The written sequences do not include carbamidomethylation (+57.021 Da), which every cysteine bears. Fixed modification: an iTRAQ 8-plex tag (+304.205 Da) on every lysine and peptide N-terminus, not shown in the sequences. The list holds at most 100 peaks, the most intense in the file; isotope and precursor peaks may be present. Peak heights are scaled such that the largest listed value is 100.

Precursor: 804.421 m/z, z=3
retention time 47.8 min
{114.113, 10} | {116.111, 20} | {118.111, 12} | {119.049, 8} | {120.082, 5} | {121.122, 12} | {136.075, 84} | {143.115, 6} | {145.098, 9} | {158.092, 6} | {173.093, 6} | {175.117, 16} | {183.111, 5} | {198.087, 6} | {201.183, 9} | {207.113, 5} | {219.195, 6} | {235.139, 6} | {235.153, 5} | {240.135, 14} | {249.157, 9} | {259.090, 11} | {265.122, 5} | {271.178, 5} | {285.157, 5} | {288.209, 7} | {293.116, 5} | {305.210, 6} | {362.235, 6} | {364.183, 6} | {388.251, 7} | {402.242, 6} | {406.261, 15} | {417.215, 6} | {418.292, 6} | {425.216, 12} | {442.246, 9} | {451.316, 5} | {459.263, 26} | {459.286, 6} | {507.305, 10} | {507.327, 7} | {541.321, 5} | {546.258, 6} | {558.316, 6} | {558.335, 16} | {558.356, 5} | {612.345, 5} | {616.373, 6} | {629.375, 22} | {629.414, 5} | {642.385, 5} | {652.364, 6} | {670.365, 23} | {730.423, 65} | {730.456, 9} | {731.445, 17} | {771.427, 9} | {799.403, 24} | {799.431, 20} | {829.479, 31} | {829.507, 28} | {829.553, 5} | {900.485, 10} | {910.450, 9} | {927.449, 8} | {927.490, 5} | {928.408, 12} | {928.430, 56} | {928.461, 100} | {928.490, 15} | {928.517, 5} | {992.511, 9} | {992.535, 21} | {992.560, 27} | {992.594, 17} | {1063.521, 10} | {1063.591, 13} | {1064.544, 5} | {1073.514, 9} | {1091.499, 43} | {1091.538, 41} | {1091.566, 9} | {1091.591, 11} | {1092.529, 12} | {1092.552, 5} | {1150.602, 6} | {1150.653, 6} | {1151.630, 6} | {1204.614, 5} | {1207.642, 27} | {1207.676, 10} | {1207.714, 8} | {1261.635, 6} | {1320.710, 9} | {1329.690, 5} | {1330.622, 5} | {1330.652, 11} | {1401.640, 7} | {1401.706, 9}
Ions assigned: y1 +R at 175.12, y2 +L at 288.21, y3 +N at 402.24, y4 +G at 459.26, y5 +V at 558.34, y6 +A at 629.38, y7 +T at 730.42, y8 +V at 829.48, y9 +Y at 992.56, y10 +A at 1063.59, y11 +S at 1150.60, y12 +G at 1207.64, y13 +L at 1320.71, b1 +T at 406.26, b2 +T at 507.31, b3 +Y at 670.37, b4 +E at 799.40, b5 +E at 928.46, b6 +Y at 1091.54, b7 +L at 1204.61, b8 +G at 1261.64, y1-NH3 at 158.09, y2-NH3 at 271.18, y4-NH3 at 442.25, y6-NH3 at 612.35, b3-H2O at 652.36, b5-H2O at 910.45, b6-H2O at 1073.51, b9-H2O at 1330.65, b10-H2O at 1401.71, a3 at 642.39, a6 at 1063.52, internal TA-CO at 145.10, internal TA at 173.09, internal EE at 259.09, internal GNL at 285.16, internal YVT at 364.18, imm. Y at 136.08, cleaved tag at 305.21, reporter at 114.11, reporter at 116.11, reporter at 118.11, reporter at 121.12
Sequence: TTYEEYLGSAYVTAVGNLR (0.99)
Molecular formula: C101[13C]7H167N26[15N]O35; Calculated mass: 2410.2323 Da; Matched intensity: 58%; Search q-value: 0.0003; From protein: Lactotransferrin (LTF, A0ABI7ZHK1); Residues: 674-692

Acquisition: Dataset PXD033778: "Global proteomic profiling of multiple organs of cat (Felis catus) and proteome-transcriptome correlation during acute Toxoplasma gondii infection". Sampled organism(s): Felis catus. The sample: time: 7 days post-infection. Protease used: trypsin. These spectra were measured on TripleTOF 5600.